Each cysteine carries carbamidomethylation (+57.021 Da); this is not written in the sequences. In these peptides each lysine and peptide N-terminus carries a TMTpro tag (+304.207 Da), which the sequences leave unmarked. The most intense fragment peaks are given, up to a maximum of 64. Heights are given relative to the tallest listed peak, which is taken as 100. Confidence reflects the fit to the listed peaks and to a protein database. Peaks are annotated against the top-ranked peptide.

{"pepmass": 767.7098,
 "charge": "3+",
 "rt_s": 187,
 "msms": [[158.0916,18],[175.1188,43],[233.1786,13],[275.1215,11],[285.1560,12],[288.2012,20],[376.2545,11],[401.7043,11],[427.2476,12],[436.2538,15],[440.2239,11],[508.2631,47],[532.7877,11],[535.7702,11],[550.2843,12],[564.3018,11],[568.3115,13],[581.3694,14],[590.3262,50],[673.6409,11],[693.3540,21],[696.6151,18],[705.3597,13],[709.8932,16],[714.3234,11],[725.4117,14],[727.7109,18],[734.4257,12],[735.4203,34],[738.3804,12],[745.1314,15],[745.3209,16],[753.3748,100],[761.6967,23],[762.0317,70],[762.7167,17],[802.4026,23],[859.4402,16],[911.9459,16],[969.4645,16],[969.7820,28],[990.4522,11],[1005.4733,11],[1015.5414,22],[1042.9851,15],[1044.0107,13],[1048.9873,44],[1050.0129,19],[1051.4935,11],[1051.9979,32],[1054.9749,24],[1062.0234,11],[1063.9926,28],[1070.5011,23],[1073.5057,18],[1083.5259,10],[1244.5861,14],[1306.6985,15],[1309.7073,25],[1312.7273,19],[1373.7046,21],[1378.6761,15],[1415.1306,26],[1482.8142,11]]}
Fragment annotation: 175.1188 is y1, 288.2012 is y2, 590.3262 is y6, 705.3597 is y7, 802.4026 is y8, 401.7043 is y8^2+, 1015.5414 is y10, 508.2631 is y10^2+, 436.2538 is b1, 693.3540 is b3, 1063.9926 is b17^2+, 158.0916 is y1-17, 761.6967 is precursor-18^3+, 762.0317 is precursor-17^3+
Possible sequences:
1. MQEFR[Deamidated]SSDGRPDSGGTLR	35%
2. something unlisted	65%

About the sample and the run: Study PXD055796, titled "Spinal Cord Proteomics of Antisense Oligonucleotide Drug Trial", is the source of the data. Biological source: Homo sapiens. Sample conditions: run type: fraction series; material: spinal cord tissue; extract: high-pH reversed-phase peptide fraction; fraction: 56. Proteins were cut into peptides with trypsin. Instrument and fragmentation method: Orbitrap Astral, HCD.